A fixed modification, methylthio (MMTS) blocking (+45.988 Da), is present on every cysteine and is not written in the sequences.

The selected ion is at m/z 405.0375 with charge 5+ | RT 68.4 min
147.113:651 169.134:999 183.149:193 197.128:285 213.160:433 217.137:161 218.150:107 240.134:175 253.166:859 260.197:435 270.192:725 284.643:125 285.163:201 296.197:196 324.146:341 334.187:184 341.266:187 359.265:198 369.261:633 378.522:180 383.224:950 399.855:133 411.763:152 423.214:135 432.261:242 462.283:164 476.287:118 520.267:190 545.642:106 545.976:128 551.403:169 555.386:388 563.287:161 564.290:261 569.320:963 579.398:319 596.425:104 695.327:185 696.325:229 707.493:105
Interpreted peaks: 147.11 y1 +K, 260.20 y2 +I, 359.27 y3 +V, 555.39 y5 +PV, 270.19 b2 +IR, 369.26 b3 +V, 579.40 b5 +PI, 707.49 b6 +K, 411.76 b7^2 +D, 476.29 b8^2 +E, 462.28 y8-H2O^2, 253.17 b2-NH3, 341.27 a3, 551.40 a5, 296.20 internal PVV
Leading candidate: IRVPIKDEEEEKPVVIK
Estimated confidence: high, 99%
Not ruled out: none found
Elemental formula: C91H157N23O28
Mass error: -2.8 ppm
Backbone bonds with an ion: 10 of 16
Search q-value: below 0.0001
Protein match: Targeting protein for Xklp2 (Tpx2, A2APB8)
Location: 495-511
Species: Mus musculus
Precursor neutral mass: 2020.151 Da

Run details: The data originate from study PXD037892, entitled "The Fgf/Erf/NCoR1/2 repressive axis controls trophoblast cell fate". Source species: Mus musculus. Enzyme used for proteolysis: trypsin. How were the ions fragmented? By HCD.